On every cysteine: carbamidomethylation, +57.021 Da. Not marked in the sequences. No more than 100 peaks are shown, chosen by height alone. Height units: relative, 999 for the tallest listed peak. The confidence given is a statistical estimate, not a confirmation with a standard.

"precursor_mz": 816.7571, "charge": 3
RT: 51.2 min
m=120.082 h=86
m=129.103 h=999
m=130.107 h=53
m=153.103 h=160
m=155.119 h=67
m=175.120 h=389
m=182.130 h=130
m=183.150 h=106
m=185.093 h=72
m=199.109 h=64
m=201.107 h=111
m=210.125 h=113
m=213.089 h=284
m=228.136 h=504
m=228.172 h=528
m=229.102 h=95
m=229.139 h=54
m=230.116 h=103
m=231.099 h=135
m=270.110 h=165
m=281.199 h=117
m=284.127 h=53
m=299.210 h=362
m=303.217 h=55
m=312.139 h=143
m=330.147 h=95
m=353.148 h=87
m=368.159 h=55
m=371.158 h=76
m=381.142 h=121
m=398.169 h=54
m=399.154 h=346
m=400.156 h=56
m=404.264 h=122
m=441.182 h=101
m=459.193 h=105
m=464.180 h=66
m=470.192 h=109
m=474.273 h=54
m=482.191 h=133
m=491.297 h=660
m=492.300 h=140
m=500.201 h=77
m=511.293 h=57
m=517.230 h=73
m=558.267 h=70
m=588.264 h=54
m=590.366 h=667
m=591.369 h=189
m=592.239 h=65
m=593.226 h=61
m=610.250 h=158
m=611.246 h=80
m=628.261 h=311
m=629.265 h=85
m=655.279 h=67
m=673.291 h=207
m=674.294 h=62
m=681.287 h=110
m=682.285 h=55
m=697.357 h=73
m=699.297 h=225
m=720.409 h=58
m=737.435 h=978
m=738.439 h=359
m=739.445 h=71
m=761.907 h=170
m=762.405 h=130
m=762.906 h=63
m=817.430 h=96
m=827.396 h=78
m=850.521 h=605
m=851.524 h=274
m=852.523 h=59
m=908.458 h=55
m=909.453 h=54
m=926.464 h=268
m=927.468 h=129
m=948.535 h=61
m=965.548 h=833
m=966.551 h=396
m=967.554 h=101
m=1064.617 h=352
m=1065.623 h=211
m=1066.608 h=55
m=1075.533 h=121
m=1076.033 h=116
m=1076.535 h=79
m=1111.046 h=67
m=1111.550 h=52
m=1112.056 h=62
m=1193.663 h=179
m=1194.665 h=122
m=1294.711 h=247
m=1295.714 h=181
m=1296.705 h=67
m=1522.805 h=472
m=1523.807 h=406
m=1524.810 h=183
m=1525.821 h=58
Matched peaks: y1 +R 175.12, y2 +K 303.22, y3 +T 404.26, y4 +S 491.30, y5 +V 590.37, y6 +F 737.44, y7 +L 850.52, y8 +D 965.55, y9 +V 1064.62, y10 +E 1193.66, y11 +T 1294.71, y13 +PM 1522.81, y13 2+ 761.91, y19 2+ 1075.53, y20 2+ +A 1111.05, b2 +VK 228.17, b3 +A 299.21, b5 +PD 511.29, b7 +GE 697.36, b9 +TQ 926.46, y4-NH3 474.27, y6-NH3 720.41, b3-H2O 281.20, b9-H2O 908.46, int(PD-CO) 185.09, int(PM-CO) 201.11, int(PD) 213.09, int(PM) 229.10, int(TQ) 230.12, int(ET) 231.10, int(PDG) 270.11, int(APD) 284.13, int(PDGE) 399.15, int(PMTE) 459.19, int(PDGET) 500.20, int(PMTEV) 558.27, int(PDGETQ) 628.26, int(PMTEVD) 673.29, imm. F 120.08, int(PDGE) isotope 400.16, y4 isotope 492.30, y5 isotope 591.37, int(PDGETQ) isotope 629.27, int(PMTEVD) isotope 674.29, y6 isotope 738.44, y6 2nd isotope 739.45, y13 2+ isotope 762.41, y13 2+ 2nd isotope 762.91, y7 isotope 851.52, y7 2nd isotope 852.52, b9 isotope 927.47, y8 isotope 966.55, y8 2nd isotope 967.55, y9 isotope 1065.62, y19 2+ isotope 1076.03, y19 2+ 2nd isotope 1076.54, y20 2+ isotope 1111.55, y20 2+ 2nd isotope 1112.06, y10 isotope 1194.67, y11 isotope 1295.71, y13 isotope 1523.81, y13 2nd isotope 1524.81, y13 3rd isotope 1525.82
Possible peptides:
#1 VKAPDGETQPMTEVDLFVSTKR | 99%
Precursor mass error: +5.2 ppm | Matched intensity: 74% | Backbone bonds with an ion: 16 of 21 | Taxon: Homo sapiens | Neutral mass: 2447.249 Da

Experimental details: Material from Homo sapiens was analysed. Cleavage enzyme: trypsin. Note that fragmentation was by HCD.